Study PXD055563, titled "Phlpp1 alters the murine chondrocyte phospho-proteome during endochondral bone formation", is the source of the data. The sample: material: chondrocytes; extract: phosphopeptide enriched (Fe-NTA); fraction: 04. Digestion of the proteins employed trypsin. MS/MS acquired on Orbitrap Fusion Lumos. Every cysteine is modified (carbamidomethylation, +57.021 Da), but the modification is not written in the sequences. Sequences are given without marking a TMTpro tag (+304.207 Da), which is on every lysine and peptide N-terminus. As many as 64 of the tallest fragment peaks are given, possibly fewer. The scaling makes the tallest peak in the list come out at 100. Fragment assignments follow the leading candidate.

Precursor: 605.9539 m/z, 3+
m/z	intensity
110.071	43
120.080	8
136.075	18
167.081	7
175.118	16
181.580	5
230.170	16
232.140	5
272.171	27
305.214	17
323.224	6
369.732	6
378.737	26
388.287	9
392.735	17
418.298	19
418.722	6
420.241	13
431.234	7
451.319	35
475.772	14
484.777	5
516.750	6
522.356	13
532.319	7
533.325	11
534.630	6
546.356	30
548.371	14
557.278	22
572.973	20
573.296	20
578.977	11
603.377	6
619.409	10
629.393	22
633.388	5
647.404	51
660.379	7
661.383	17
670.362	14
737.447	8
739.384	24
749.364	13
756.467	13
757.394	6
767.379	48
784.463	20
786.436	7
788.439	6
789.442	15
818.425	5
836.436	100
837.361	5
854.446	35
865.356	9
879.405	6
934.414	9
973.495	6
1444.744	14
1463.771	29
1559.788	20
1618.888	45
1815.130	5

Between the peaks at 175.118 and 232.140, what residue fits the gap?
Difference 57.022, in line with glycine (G) (residue mass 57.021).

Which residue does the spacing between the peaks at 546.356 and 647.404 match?
The difference is 101.048, which corresponds to threonine (T), residue mass 101.048.

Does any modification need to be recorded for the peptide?
Affirmative: phosphorylation on S6 and phosphorylation on S9.

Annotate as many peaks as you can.
| m/z | ion |
|---|---|
| 175.118 | y1 |
| 232.140 | y2 |
| 431.234 | y4 |
| 418.298 | b1 |
| 546.356 | b2 |
| 647.404 | b3 |
| 784.463 | b4 |
| 392.735 | b4(2+) |
| 557.278 | y6-98 |
| 670.362 | y7-98 |
| 837.361 | y8-98 |
| 934.414 | y9-98 |
| 629.393 | b3-18 |
| 475.772 | b6-98(2+) |
| 532.319 | b7-98(2+) |
| 619.409 | a3 |
| 756.467 | a4 |
| 573.296 | parent-98(3+) |
| 110.071 | imm(H) |
| 305.214 | intact tag |

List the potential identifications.
LQTHPS[+79.9663]LGS[+79.9663]QAGR
Reliability: 99%

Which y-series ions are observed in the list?
y1, y2 and y4.

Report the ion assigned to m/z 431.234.
Assignment for m/z 431.234: y4, i.e. the last 4 residues (QAGR), charge 1+.

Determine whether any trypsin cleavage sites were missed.
No missed cleavages.

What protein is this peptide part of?
MyoD family inhibitor (Mdfi, P70331), residues 131 to 143.